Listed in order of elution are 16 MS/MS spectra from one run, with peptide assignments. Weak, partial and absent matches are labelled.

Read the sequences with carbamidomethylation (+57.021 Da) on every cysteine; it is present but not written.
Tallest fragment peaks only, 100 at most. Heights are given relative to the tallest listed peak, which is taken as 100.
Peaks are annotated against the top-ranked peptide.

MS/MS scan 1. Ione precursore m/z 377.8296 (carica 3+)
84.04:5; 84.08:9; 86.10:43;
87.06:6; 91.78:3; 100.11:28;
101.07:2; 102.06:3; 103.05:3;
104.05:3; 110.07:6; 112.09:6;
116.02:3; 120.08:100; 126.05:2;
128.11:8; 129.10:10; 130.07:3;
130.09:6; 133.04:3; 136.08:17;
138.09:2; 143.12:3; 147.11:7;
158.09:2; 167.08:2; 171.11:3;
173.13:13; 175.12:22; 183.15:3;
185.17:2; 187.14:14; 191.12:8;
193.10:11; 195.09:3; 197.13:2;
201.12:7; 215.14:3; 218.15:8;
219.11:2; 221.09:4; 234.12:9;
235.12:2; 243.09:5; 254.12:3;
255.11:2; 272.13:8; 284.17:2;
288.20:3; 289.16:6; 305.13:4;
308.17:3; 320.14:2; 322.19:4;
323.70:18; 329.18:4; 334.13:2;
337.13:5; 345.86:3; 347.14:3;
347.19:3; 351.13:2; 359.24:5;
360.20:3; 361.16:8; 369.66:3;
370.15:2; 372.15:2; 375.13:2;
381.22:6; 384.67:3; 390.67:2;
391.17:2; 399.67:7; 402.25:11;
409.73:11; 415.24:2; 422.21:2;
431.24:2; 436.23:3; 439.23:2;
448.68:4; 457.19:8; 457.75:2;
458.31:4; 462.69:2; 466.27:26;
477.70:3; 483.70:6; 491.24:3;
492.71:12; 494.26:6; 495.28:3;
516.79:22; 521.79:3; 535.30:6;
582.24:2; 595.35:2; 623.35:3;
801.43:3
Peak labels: 120.08 = imm(F), 86.10 = imm(L/I), 175.12 = y1, 492.71 = y9^2, 272.13 = y2-NH3, 191.12 = a2, 457.19 = y8^2, 399.67 = y7^2, 112.09 = imm(R-NH3), 87.06 = imm(N), 289.16 = y2, 483.70 = y9-H2O^2, 305.13 = y8^3, 448.68 = y8-NH3^2, 360.20 = y3, 391.17 = y7-NH3^2, 390.67 = y7-H2O^2, 158.09 = y1-NH3, 431.24 = y4, 219.11 = b2, 372.15 = precursor-NH3^3, 334.13 = b3
Assignment: FADLSEAANR, carrying a calcium ion in place of two protons (+37.947 Da) at an undetermined site (strong)
Protein match: Vimentin (Vim, P20152)
Organism: Mus musculus

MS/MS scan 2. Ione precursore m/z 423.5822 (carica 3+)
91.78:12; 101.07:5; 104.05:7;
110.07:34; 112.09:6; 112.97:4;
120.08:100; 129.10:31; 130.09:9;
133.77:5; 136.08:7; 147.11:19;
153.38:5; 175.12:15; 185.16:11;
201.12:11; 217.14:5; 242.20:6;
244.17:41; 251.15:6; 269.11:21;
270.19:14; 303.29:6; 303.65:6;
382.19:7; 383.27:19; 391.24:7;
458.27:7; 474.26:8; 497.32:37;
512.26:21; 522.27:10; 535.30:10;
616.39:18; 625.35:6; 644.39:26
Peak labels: 120.08 = imm(F), 244.17 = y2, 497.32 = b4, 110.07 = imm(H), 129.10 = y1-H2O, 644.39 = b5, 269.11 = internal-MH, 512.26 = y4, 383.27 = b3, 147.11 = y1, 616.39 = a5, 270.19 = b2, 130.09 = y1-NH3, 382.19 = internal-LMH, 104.05 = imm(M), 625.35 = y5, 112.09 = imm(R-NH3), 242.20 = a2
Assignment: RILNFLMHPK (very strong)
Mass error: +1.9 ppm
Explained intensity: 75%
Protein match: Protein DEK (Dek, Q7TNV0)
Organism: Mus musculus

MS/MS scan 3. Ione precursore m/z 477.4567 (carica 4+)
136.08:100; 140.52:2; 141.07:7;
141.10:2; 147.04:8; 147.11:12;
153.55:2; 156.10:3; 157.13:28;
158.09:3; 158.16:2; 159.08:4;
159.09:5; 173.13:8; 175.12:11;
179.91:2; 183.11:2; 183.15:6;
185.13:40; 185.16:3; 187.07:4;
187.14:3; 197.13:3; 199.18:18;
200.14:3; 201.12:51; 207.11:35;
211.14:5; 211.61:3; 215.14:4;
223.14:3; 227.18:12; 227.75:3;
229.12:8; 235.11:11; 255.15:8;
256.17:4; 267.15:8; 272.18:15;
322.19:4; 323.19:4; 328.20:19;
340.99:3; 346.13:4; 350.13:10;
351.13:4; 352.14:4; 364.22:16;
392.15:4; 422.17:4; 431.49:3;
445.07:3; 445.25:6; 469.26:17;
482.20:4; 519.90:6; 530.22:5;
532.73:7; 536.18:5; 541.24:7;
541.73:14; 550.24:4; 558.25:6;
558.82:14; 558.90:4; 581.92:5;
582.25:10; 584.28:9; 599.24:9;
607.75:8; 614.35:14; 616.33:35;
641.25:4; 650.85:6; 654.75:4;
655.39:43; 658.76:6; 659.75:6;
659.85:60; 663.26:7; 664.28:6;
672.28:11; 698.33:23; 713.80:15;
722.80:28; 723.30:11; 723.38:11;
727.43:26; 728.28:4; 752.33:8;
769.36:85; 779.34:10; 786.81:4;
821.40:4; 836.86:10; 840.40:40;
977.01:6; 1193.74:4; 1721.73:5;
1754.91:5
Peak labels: no assignments
Assignment: unknown

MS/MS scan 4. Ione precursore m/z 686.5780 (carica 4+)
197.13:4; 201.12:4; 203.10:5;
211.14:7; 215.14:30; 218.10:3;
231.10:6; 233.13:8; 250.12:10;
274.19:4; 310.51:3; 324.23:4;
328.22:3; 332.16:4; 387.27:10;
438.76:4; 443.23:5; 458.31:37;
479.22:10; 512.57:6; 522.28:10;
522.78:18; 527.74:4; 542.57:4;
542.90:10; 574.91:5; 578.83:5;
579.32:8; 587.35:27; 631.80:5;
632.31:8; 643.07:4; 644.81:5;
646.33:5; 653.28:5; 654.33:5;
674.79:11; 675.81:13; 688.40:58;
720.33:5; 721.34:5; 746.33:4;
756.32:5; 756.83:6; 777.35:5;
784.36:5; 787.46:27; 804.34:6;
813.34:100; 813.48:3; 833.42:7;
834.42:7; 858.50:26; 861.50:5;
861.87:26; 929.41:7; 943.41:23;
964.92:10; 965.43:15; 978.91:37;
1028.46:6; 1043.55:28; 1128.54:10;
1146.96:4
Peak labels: no assignments
Assignment: unknown

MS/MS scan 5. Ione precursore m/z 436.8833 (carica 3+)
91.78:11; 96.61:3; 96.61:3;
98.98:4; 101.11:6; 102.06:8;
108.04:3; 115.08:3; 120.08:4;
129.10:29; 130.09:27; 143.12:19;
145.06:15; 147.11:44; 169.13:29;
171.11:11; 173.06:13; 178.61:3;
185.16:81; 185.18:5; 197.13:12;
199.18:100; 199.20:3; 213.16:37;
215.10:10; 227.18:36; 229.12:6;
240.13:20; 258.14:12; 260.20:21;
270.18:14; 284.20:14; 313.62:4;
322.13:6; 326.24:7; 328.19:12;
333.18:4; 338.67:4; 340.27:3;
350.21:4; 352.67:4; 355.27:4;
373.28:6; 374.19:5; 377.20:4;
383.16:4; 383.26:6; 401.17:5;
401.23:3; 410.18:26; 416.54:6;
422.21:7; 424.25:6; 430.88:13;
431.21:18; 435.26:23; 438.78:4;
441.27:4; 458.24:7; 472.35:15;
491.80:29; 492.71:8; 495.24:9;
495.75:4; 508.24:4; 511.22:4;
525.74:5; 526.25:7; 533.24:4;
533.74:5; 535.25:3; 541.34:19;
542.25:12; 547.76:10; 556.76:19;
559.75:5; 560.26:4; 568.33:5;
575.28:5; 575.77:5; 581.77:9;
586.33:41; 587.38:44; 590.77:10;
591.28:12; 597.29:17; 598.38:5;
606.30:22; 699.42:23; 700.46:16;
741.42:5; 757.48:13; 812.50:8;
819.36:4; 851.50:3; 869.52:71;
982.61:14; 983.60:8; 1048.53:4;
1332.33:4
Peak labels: 147.11 = y1, 169.13 = a2, 129.10 = y1-H2O, 130.09 = y1-NH3, 606.30 = y10^2, 556.76 = y9^2, 431.21 = precursor-NH3^3, 597.29 = y10-H2O^2, 430.88 = precursor-H2O^3, 197.13 = b2, 258.14 = y2-H2O, 547.76 = y9-H2O^2, 102.06 = imm(E), 101.11 = imm(K), 424.25 = b4, 377.20 = y3, 819.36 = b7
Assignment: PVINIEDLTEK and a calcium ion in place of two protons (+37.947 Da), position not fixed by the fragments (strong)
Protein match: Guanine nucleotide-binding protein G(T) subunit gamma-T1 (Gngt1, Q61012)
Organism: Mus musculus

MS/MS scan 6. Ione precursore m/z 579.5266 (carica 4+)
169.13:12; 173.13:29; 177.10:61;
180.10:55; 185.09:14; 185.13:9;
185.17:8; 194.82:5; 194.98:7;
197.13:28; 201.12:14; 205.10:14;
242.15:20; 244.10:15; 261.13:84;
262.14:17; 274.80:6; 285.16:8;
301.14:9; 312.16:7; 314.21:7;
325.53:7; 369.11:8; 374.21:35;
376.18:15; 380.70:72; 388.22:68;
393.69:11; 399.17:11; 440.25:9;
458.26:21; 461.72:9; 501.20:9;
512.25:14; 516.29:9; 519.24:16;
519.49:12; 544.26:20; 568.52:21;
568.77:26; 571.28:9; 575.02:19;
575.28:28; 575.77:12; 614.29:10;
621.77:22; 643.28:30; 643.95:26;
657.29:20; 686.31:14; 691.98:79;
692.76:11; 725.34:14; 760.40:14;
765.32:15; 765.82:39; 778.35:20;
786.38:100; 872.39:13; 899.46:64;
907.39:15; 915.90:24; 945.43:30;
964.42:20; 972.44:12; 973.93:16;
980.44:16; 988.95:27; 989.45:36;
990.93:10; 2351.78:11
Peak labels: 691.98 = y19^3, 380.70 = y6^2, 989.45 = y18^2 iso1, 945.43 = y17^2, 575.28 = precursor-NH3^4, 988.95 = y18^2, 242.15 = b3, 575.02 = precursor-H2O^4, 262.14 = y2, 519.24 = y19^4, 980.44 = y18-NH3^2, 376.18 = y3, 760.40 = y6, 872.39 = y15-H2O^2, 519.49 = y19^4 iso1
Assignment: AAVPSGASTGIYEALELRDNDK, carrying a calcium ion in place of two protons (+37.947 Da) at an undetermined site (weak)

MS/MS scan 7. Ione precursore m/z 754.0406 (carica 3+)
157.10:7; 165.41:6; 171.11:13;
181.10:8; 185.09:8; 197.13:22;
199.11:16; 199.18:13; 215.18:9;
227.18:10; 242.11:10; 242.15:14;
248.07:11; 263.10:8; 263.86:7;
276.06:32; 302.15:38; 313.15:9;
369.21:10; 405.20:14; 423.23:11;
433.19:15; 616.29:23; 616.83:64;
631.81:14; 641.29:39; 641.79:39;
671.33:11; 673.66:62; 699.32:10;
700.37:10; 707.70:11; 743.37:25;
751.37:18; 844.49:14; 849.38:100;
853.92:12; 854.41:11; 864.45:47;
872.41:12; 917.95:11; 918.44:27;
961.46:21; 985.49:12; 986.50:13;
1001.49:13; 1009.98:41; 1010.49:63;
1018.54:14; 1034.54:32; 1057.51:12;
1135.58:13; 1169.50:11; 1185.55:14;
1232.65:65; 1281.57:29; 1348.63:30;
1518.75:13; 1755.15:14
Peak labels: 1010.49 = y19^2 iso1, 673.66 = y19^3, 1009.98 = y19^2, 1348.63 = y11, 743.37 = y6, 961.46 = y18^2, 751.37 = y13-NH3^2, 242.15 = b3, 986.50 = y8 iso1, 1518.75 = y13, 1001.49 = y19-NH3^2, 985.49 = y8, 853.92 = y15^2, 872.41 = y7, 1057.51 = b21^2, 917.95 = y17^2, 854.41 = y7-H2O
Assignment: AAVPSGASTGIYEALELRDN(-nh3)DK (very weak)

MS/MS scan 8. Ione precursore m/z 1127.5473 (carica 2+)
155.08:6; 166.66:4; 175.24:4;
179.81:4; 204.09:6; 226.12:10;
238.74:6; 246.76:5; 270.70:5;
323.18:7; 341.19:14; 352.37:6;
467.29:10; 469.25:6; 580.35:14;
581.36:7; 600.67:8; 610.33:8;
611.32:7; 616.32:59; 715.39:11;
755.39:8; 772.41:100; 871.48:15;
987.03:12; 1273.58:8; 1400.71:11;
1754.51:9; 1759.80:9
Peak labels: 772.41 = y7, 616.32 = y5, 871.48 = y8, 341.19 = y3, 715.39 = y6, 755.39 = y7-NH3, 323.18 = y3-H2O, 469.25 = y4
Assignment: MAIGIDLGTTYSCVGVFQHGK (strong)
Mass error: -5.4 ppm
Explained intensity: 58%

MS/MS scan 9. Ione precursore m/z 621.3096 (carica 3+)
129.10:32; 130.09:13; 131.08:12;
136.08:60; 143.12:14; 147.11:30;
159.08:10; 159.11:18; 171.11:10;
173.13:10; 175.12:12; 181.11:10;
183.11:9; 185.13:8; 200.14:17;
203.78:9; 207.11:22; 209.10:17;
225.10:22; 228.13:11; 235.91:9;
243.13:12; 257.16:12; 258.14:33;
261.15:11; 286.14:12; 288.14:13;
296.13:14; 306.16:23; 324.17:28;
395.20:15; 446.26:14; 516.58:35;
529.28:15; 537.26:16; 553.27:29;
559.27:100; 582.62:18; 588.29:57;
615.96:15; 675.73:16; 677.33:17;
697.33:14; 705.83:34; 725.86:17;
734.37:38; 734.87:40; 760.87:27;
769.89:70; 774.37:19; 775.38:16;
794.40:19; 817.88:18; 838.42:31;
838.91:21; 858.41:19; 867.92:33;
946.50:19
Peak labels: 559.27 = y16^3, 769.89 = y15^2, 588.29 = y5-H2O, 734.87 = y14^2 iso1, 734.37 = y14^2, 258.14 = y2-H2O, 129.10 = y1-H2O, 838.42 = y16^2, 147.11 = y1, 324.17 = b3, 760.87 = y15-H2O^2, 306.16 = b3-H2O, 858.41 = b17^2, 946.50 = y9, 159.11 = a2, 725.86 = y14-NH3^2, 677.33 = y6, 395.20 = b4, 446.26 = y4, 296.13 = internal-SHA, 130.09 = y1-NH3, 228.13 = internal-GLG
Assignment: VSHALAEGLGVIACIGEK with a calcium ion in place of two protons (+37.947 Da); the site is not settled (weak)

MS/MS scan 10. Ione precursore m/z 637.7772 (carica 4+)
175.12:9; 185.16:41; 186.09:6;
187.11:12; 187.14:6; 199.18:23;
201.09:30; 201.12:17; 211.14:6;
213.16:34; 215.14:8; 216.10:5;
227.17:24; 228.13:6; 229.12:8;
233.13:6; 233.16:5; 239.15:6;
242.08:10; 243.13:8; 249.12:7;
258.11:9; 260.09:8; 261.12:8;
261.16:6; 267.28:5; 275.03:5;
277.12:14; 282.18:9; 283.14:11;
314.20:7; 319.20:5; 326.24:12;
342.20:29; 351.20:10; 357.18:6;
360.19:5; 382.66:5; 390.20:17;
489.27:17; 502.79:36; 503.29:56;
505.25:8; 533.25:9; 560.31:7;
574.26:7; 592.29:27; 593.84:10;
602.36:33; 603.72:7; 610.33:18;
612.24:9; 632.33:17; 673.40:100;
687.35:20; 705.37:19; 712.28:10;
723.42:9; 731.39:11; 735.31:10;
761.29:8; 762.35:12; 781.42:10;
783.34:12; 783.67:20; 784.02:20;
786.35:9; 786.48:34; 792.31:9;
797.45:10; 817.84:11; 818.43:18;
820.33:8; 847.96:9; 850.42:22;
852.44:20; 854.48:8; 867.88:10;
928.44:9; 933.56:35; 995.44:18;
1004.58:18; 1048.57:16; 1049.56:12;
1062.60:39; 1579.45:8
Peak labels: 201.09 = b2, 592.29 = y6, 687.35 = y7-H2O, 705.37 = y7, 995.44 = y19^2, 201.12 = y2-NH3, 817.84 = y15^2, 258.11 = b3, 505.25 = y5, 761.29 = y14^2, 319.20 = y3
Assignment: AEGSDVANAVLDGADCIM(ox)LSGETAK + a calcium ion in place of two protons (+37.947 Da) (site open) (weak)

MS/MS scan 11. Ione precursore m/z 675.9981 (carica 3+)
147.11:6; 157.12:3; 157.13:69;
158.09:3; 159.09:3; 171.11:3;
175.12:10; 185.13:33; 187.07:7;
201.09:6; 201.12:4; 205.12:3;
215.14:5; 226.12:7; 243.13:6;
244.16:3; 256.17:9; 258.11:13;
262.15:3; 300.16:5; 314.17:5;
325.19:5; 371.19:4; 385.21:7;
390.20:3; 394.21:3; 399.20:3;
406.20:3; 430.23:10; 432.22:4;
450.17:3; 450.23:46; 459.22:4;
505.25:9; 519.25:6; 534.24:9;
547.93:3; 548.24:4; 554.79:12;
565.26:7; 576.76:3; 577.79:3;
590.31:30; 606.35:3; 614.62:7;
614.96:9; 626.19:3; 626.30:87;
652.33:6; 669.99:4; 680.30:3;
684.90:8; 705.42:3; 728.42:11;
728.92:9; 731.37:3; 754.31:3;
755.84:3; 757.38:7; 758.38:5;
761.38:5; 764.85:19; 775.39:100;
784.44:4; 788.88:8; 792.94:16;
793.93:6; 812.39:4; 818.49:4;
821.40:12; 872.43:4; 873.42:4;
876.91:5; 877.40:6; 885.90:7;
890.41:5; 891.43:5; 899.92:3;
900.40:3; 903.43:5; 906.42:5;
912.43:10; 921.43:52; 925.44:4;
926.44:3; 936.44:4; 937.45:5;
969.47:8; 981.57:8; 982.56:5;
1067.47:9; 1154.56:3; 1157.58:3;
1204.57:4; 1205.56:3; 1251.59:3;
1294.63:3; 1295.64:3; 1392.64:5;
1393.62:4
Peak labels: no assignments
Assignment: unassigned

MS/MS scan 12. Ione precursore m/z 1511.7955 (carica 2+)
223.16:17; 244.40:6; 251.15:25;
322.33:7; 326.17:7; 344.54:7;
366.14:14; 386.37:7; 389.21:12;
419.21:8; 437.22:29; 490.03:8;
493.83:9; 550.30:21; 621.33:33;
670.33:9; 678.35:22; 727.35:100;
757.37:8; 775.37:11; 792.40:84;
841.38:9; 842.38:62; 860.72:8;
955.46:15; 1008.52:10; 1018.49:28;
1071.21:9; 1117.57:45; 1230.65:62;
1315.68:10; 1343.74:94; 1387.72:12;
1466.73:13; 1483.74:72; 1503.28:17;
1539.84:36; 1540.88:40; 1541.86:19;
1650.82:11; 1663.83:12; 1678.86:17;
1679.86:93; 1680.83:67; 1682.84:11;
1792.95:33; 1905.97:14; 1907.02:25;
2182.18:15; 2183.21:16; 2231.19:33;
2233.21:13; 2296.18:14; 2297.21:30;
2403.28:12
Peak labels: 727.35 = y8, 1343.74 = b13, 1679.86 = y17, 792.40 = b8, 1483.74 = y15, 842.38 = y9, 1230.65 = b12, 1117.57 = b11, 1539.84 = b15, 621.33 = b6, 1792.95 = y18, 2231.19 = y22, 437.22 = b4, 1018.49 = b10, 251.15 = b2, 678.35 = b7, 550.30 = b5, 1503.28 = precursor-NH3^2, 223.16 = a2, 955.46 = y10, 1466.73 = y15-NH3, 389.21 = y4, 775.37 = b8-NH3, 670.33 = y7, 419.21 = b4-H2O
Assignment: HIADLAGNPEVILPVPAFNVIN(deam)GGSHAGNK (very strong)
Mass error: +3.1 ppm
Explained intensity: 69%

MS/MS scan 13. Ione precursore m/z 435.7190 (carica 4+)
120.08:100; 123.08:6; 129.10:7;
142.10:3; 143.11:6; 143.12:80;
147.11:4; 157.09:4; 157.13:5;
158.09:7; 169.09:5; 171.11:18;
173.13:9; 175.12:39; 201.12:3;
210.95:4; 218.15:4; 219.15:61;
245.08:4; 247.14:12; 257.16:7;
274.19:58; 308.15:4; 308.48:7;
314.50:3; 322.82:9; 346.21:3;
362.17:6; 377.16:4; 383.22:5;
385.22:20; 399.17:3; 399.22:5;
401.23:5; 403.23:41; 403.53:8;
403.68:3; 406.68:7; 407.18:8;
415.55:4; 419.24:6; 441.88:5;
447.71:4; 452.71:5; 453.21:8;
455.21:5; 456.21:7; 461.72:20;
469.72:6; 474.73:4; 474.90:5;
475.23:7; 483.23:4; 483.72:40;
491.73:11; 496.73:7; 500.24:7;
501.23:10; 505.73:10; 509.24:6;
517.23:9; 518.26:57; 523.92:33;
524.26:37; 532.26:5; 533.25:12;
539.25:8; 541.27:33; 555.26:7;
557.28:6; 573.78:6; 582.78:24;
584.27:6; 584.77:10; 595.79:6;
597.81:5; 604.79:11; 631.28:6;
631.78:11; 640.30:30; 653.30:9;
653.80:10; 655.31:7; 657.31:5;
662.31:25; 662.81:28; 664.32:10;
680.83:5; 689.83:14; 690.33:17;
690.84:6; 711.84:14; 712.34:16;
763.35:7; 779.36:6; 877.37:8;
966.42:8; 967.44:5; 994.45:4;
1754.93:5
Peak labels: 120.08 = imm(F), 143.12 = a2, 219.15 = internal-VF-CO, 274.19 = y2, 518.26 = y4, 403.23 = y3, 175.12 = y1, 662.81 = y11^2 iso1, 662.31 = y11^2, 385.22 = y3-H2O, 171.11 = b2, 712.34 = y12^2 iso1, 711.84 = y12^2, 247.14 = internal-VF, 604.79 = y10^2, 501.23 = y4-NH3, 653.80 = y11-NH3^2, 173.13 = internal-TV-CO, 653.30 = y11-H2O^2, 539.25 = y9-H2O^2, 257.16 = y2-NH3, 500.24 = y4-H2O, 158.09 = y1-NH3, 362.17 = internal-FVD, 595.79 = y10-H2O^2, 245.08 = internal-DE, 201.12 = internal-TV, 346.21 = internal-VFV
Assignment: AVFVDLEPTVIDEVR, carrying a calcium ion in place of two protons (+37.947 Da) at an undetermined site (strong)

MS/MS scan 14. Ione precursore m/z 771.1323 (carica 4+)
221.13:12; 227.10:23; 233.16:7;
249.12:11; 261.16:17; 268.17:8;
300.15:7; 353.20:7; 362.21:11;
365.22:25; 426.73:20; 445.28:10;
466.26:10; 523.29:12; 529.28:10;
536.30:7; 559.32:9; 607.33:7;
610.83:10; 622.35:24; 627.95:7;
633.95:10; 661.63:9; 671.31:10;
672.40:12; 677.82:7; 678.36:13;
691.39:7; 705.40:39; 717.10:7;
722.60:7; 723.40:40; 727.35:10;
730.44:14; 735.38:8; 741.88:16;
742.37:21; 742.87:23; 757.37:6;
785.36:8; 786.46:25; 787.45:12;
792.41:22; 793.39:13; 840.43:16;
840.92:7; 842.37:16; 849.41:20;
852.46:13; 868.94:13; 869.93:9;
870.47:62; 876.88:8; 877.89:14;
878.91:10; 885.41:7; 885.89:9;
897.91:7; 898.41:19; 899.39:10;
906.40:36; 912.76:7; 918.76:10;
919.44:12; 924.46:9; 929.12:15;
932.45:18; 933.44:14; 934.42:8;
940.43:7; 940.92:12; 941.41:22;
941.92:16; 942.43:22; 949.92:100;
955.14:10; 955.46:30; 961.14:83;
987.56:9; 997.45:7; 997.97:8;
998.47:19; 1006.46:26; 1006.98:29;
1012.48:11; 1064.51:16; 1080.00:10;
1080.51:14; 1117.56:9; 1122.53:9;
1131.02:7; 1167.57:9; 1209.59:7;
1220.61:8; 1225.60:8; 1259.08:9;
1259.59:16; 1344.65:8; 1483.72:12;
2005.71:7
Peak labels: 949.92 = y18^2, 723.40 = b8, 705.40 = b8-H2O, 906.40 = y17^2, 1006.46 = y19^2, 786.46 = y7, 365.22 = internal-VPPA, 941.41 = y18-NH3^2, 261.16 = y2, 1259.59 = y24^2 iso1, 877.89 = y16^2, 940.92 = y18-H2O^2, 672.40 = y6, 362.21 = internal-TFL, 445.28 = y4, 1080.00 = y20^2, 466.26 = b5, 1259.08 = y24^2, 559.32 = y5, 268.17 = internal-PAV, 785.36 = y14^2, 997.45 = y19-H2O^2, 897.91 = y17-NH3^2
Assignment: TVPPAVTGVTFLSGGQSEEEASINLNAINK plus a calcium ion in place of two protons (+37.947 Da), site not determined (weak)

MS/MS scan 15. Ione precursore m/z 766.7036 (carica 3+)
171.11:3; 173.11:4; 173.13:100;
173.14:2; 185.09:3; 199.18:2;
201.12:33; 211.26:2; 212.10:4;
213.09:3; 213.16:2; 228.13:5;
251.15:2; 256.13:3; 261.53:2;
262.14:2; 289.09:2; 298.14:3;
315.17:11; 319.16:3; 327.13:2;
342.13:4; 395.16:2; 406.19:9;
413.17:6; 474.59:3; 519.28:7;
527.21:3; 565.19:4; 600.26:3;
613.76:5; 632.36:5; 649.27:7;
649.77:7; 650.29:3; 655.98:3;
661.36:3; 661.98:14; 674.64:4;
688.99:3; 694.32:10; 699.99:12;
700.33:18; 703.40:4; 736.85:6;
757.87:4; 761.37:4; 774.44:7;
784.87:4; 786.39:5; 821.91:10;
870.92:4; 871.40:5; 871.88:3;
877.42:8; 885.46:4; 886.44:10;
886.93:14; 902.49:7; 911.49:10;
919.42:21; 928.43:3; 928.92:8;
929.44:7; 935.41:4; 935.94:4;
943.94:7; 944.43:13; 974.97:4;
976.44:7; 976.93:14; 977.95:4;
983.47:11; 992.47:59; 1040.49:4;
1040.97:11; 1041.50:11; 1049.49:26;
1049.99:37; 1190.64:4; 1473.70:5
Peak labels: no assignments
Assignment: unassigned

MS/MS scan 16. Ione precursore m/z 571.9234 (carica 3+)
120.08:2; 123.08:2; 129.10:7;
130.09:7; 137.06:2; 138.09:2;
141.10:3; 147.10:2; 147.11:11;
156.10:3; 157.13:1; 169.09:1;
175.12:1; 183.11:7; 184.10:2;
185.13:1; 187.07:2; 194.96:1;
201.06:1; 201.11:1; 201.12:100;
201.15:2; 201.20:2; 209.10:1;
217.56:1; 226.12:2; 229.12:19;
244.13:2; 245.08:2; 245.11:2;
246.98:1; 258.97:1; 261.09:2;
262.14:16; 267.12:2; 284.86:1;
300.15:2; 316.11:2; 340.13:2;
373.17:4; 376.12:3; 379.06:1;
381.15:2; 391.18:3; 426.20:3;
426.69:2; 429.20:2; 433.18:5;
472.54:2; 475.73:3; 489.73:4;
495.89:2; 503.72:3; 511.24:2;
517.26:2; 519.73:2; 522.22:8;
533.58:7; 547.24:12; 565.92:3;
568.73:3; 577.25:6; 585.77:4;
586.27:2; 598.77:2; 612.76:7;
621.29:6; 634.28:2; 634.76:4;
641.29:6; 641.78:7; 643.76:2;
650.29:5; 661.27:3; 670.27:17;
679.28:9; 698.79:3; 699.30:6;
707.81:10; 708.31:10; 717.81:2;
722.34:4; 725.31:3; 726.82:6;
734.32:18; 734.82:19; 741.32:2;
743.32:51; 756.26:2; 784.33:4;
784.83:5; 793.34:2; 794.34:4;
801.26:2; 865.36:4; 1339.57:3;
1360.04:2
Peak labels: 201.12 = a2, 743.32 = y13^2, 734.82 = y13-H2O^2 iso1, 229.12 = b2, 734.32 = y13-H2O^2, 262.14 = y2, 147.11 = y1, 708.31 = y12^2 iso1, 707.81 = y12^2, 522.22 = y4, 130.09 = y1-NH3, 129.10 = y1-H2O, 533.58 = y14^3, 641.78 = y11-NH3^2, 641.29 = y11-H2O^2, 621.29 = y5, 650.29 = y11^2, 373.17 = y3-H2O, 585.77 = y10^2, 698.79 = y12-H2O^2, 376.12 = internal-MED, 391.18 = y3, 565.92 = precursor-H2O^3, 300.15 = b3, 316.11 = internal-ADE, 495.89 = y13^3, 245.11 = y2-NH3, 244.13 = y2-H2O, 245.08 = internal-DE, 187.07 = internal-AD, 261.09 = internal-ME, 429.20 = internal-LADE, 157.13 = internal-LA-CO, 185.13 = internal-LA
Assignment: DLADELALVDVMEDK + a calcium ion in place of two protons (+37.947 Da) (site open) (strong)
Protein match: L-lactate dehydrogenase A chain (Ldha, P06151)
Organism: Mus musculus

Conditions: The sample analysed here came from Mus musculus. Retinal proteomes of inherited retinal degeneration mouse models were compared with age- and sex-matched wild-type mice to find shared disease pathways and possible drug targets in retinitis pigmentosa. This set holds the rd10 cohort reared in darkness to postnatal day 28, then moved to cyclic light and sampled at postnatal day 38, with 6 rd10 and 6 wild-type retinas analysed by data-dependent acquisition. Sample conditions: material: retina; genotype: wild type; health: healthy; time: postnatal day 38; setting: dark rearing to postnatal day 28, then cyclic light rearing for 9 days; sex: male. Proteins were digested with trypsin. Mass spectrometer: Q Exactive. Fragmentation method: HCD.